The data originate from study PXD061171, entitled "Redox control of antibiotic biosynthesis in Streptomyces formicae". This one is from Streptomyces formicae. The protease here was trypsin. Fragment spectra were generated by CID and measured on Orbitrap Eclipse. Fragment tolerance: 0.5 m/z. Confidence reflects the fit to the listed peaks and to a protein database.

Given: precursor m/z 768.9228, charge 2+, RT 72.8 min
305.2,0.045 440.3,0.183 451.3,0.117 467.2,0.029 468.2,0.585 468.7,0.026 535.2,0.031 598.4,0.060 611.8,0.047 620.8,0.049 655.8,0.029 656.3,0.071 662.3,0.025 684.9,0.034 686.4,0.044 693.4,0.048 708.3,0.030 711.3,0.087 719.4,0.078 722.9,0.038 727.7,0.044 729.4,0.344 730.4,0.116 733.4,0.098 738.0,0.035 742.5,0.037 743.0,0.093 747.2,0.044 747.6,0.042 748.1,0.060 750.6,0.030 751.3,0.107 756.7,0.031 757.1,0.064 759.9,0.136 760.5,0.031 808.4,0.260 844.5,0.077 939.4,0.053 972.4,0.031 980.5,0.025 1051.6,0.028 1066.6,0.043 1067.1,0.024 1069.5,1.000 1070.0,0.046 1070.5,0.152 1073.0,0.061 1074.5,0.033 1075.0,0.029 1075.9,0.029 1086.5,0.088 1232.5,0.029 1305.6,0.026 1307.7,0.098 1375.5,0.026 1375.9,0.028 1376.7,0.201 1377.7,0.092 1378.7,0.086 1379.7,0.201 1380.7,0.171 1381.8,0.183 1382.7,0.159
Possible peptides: {"(tmtpro)-YPQDMFK(tmtpro)": 0.99}
Modified residues: a TMTpro tag on the N-terminus and a TMTpro tag on K7
Chemical formula: C59[13C]14H111N11[15N]4O18S
Calculated mass: 1535.8303 Da
Mass error: +0.5 ppm
Explained intensity: 52%
Backbone bonds with an ion: 6 of 6
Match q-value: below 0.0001
Residues the ladder does not order: none
Fragment ions: {"440.3": "a1", "451.3": "y1", "468.2": "b1", "535.2": "y6++", "598.4": "y2", "693.4": "b3", "711.3": "y3-H2O", "729.4": "y3", "730.4": "y3 iso1", "759.9": "precursor-H2O++", "808.4": "b4", "844.5": "y4", "939.4": "b5", "972.4": "y5", "1051.6": "y6-H2O", "1069.5": "y6", "1086.5": "b6"}